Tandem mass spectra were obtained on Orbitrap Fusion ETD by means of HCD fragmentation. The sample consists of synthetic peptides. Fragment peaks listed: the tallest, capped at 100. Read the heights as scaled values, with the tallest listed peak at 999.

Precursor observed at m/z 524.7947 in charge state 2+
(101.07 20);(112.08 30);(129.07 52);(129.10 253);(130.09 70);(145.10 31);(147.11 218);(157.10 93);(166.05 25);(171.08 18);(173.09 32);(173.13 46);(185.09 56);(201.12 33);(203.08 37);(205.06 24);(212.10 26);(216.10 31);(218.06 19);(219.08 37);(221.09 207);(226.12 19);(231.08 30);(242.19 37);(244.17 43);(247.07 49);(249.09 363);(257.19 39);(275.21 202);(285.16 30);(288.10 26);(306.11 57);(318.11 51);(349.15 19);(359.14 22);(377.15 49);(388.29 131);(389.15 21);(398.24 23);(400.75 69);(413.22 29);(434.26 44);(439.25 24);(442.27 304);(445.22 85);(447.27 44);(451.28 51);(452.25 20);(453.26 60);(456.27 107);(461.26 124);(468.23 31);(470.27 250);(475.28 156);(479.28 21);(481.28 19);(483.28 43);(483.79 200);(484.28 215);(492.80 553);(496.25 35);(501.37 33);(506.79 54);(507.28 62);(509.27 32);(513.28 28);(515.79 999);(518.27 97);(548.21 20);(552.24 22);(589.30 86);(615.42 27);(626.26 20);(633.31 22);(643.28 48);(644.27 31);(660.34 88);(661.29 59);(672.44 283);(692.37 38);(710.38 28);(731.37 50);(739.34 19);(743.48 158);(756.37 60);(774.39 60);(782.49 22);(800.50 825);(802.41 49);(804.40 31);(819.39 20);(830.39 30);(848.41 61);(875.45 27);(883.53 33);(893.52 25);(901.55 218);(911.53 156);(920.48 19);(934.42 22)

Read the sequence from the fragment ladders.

The neutral mass is 1047.575 Da for the 2+ precursor at m/z 524.7947.

Series: y; read from: C-terminus; start: water plus a proton (19.018):
y1 147.11: +128.09 = K
y2 275.21: +128.10 = K
y3 388.29: +113.08 = L/I
y4 501.37: +113.08 = L/I
y5 615.42: +114.05 = N
y6 672.44: +57.02 = G
y7 743.48: +71.04 = A
y8 800.50: +57.02 = G
y9 901.55: +101.05 = T
From the final y ion to the whole peptide (MH+): 147.03 = M(+15.99)

Starting from a proton (1.007), the b series reads from the N-terminus:
b2 249.09: +248.08 = possibly M(+15.99) + T
b3 306.11: +57.02 = G
b4 377.15: +71.04 = A
b6 548.21: +171.06 = possibly G + N
b7 661.29: +113.08 = L/I
Gap between the last b ion and the whole peptide (MH+, less water): 369.28 = a stretch that the mass alone does not identify

The match is the peptide M(+15.99)TGAGNILKK. Its calculated mass is 1047.575 Da. Caveat: nothing in these steps tells L from I.

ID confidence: 0.99
Peak annotations:
mz,ion
101.07,internal GA-CO
129.07,internal GA
129.10,y1-H2O
130.09,y1-NH3
147.11,y1
185.09,b2-CH4SO
221.09,a2
231.08,b2-H2O
242.19,internal LK
249.09,b2
257.19,y2-H2O
275.21,y2
285.16,internal GNI
288.10,b3-H2O
306.11,b3
349.15,a4
359.14,b4-H2O
377.15,b4
388.29,y3
398.24,internal GNIL
400.75,y8++
442.27,y9-H2O++
451.28,y9++
492.80,precursor-CH4SO++
501.37,y4
515.79,precursor-H2O++
548.21,b6
615.42,y5
633.31,a7
643.28,b7-H2O
644.27,b7-NH3
661.29,b7
672.44,y6
710.38,b8-CH4SO
743.48,y7
756.37,b8-H2O
800.50,y8
883.53,y9-H2O
901.55,y9